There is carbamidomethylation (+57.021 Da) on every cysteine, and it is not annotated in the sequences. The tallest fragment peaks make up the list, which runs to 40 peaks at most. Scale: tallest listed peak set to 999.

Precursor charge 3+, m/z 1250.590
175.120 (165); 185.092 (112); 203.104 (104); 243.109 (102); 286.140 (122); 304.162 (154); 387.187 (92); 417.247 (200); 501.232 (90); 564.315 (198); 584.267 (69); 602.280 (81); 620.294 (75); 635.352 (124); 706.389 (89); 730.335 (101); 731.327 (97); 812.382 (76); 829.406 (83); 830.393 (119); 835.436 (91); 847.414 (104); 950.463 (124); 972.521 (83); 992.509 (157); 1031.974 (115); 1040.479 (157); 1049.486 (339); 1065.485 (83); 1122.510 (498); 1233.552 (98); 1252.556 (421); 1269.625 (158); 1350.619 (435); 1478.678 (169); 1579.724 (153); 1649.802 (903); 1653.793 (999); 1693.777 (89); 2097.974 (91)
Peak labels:
- 175.120: y1
- 304.162: y2
- 417.247: y3
- 564.315: y4
- 635.352: y5
- 706.389: y6
- 835.436: y7
- 950.463: y8
- 1065.485: y9
- 1122.510: y10
- 1350.619: y12
- 1478.678: y13
- 1579.724: y14
- 1693.777: y15
- 2097.974: y19
- 1049.486: y19++
- 1233.552: y11-H2O
- 731.327: y13-NH3++
- 1040.479: y19-H2O++
- 185.092: int(TT-H2O)
- 203.104: int(TT)
- 243.109: int(QN)
- 286.140: int(VEG)
Peptide call: [Acetyl]-VEVNAQNSVPDEEAKTTTTNTQVEGDDEAAFLER (good)
Monoisotopic mass: 3748.7188 Da | Source protein: Caldesmon (CALD1, Q05682) | Protein positions: 66-99 | Protein's organism: Homo sapiens | Stretches of unproven order: V1-K15, V23-E24

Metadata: This sample is of Homo sapiens origin. Sample details: material: cells; extract: HLA class I bound peptides (immunoprecipitation); fraction: SCX fraction 1. Method used for fragmentation: HCD.